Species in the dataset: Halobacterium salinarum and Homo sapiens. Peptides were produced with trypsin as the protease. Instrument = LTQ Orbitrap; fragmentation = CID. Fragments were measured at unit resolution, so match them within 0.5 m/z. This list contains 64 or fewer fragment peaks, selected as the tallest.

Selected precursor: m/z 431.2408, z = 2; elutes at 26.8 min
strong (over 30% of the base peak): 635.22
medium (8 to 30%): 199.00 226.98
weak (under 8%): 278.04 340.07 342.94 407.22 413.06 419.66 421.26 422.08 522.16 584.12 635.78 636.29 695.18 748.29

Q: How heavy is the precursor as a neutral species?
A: Subtract 1.00728 from the m/z and multiply the result by 2: 860.467 Da.

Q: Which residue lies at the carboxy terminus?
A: Lysine, i.e. K.

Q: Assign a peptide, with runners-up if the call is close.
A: LLLDEMK (high)

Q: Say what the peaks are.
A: 199.00 a2; 226.98 b2; 278.04 y2; 522.16 y4; 584.12 b5; 635.22 y5; 748.29 y6